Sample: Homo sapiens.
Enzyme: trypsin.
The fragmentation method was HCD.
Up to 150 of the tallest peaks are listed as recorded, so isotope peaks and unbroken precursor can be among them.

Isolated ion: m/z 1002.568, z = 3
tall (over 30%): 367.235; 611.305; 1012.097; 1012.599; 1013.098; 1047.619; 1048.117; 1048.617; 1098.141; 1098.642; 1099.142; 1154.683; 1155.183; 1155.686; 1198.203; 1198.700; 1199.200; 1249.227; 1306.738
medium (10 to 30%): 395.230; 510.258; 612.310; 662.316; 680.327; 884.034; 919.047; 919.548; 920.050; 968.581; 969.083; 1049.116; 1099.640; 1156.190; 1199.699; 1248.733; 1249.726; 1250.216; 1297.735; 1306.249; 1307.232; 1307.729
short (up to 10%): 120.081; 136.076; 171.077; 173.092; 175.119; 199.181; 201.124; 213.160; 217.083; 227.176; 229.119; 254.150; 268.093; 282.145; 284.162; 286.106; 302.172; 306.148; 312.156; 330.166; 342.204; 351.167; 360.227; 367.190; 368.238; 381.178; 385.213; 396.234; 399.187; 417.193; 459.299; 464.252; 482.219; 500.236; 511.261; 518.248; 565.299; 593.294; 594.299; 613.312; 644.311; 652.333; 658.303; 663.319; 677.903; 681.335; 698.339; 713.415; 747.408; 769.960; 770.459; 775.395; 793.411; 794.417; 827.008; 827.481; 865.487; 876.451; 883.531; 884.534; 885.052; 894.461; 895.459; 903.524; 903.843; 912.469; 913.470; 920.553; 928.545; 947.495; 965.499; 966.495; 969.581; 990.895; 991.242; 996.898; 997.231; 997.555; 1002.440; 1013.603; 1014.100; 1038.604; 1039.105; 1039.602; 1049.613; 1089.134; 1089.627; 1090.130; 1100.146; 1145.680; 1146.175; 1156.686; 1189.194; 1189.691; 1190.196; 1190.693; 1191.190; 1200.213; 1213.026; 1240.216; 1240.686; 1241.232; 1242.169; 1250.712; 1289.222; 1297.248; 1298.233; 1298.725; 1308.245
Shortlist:
  [Gln->pyro-Glu]-QGLIDTSLTASVANLLAIAIERHITVFR	99%
PTMs: cyclisation to pyroglutamate on the N-terminus
Molecular formula: C135H225N37O40
Calculated monoisotopic mass: 3004.6710 Da
Cleavages seen: 16 of 27
From protein: Lysophosphatidic acid receptor 1 (LPAR1, Q92633)
Residues: 125-152
Neutral mass: 3004.682 Da
Fragment matches: [(175.119, "y1"), (928.545, "y7"), (677.903, "y11++"), (713.415, "y12++"), (769.960, "y13++"), (883.531, "y15++"), (919.047, "y16++"), (968.581, "y17++"), (1012.097, "y18++"), (1047.619, "y19++"), (1098.141, "y20++"), (1154.683, "y21++"), (1198.203, "y22++"), (1248.733, "y23++"), (1306.249, "y24++"), (282.145, "b3"), (395.230, "b4"), (510.258, "b5"), (611.305, "b6"), (698.339, "b7"), (912.469, "b9"), (1038.604, "y19-H2O++"), (1039.105, "y19-NH3++"), (1089.134, "y20-H2O++"), (1089.627, "y20-NH3++"), (1145.680, "y21-H2O++"), (1189.194, "y22-H2O++"), (1189.691, "y22-NH3++"), (1240.216, "y23-NH3++"), (1297.735, "y24-NH3++"), (593.294, "b6-H2O"), (680.327, "b7-H2O"), (793.411, "b8-H2O"), (894.461, "b9-H2O"), (965.499, "b10-H2O"), (254.150, "a3"), (367.235, "a4"), (996.898, "parent-NH3+++"), (173.092, "int. TA"), (199.181, "int. LI-CO"), (201.124, "int. SL"), (217.083, "int. DT"), (227.176, "int. LI"), (229.119, "int. ID"), (284.162, "int. TSL-H2O"), (302.172, "int. TSL"), (312.156, "int. IDT-H2O"), (330.166, "int. IDT"), (342.204, "int. LID"), (120.081, "Imm-F"), (368.238, "a4 isotope"), (396.234, "b4 isotope"), (511.261, "b5 isotope"), (594.299, "b6-H2O isotope"), (612.310, "b6 isotope"), (613.312, "b6 2nd isotope"), (681.335, "b7-H2O isotope"), (770.459, "y13++ isotope"), (794.417, "b8-H2O isotope"), (884.034, "y15++ isotope"), (884.534, "y15++ 2nd isotope"), (895.459, "b9-H2O isotope"), (913.470, "b9 isotope"), (919.548, "y16++ isotope"), (920.050, "y16++ 2nd isotope"), (920.553, "y16++ 3rd isotope"), (966.495, "b10-H2O isotope"), (969.083, "y17++ isotope"), (969.581, "y17++ 2nd isotope"), (997.231, "parent-NH3+++ isotope"), (1012.599, "y18++ isotope"), (1013.098, "y18++ 2nd isotope"), (1013.603, "y18++ 3rd isotope"), (1039.602, "y19-NH3++ isotope"), (1048.117, "y19++ isotope"), (1048.617, "y19++ 2nd isotope"), (1049.116, "y19++ 3rd isotope"), (1090.130, "y20-NH3++ isotope"), (1098.642, "y20++ isotope"), (1099.142, "y20++ 2nd isotope"), (1099.640, "y20++ 3rd isotope"), (1146.175, "y21-H2O++ isotope"), (1155.183, "y21++ isotope"), (1155.686, "y21++ 2nd isotope"), (1156.190, "y21++ 3rd isotope"), (1190.196, "y22-NH3++ isotope"), (1190.693, "y22-NH3++ 2nd isotope"), (1191.190, "y22-NH3++ 3rd isotope"), (1198.700, "y22++ isotope"), (1199.200, "y22++ 2nd isotope"), (1199.699, "y22++ 3rd isotope"), (1249.227, "y23++ isotope"), (1249.726, "y23++ 2nd isotope"), (1298.233, "y24-NH3++ isotope"), (1298.725, "y24-NH3++ 2nd isotope")]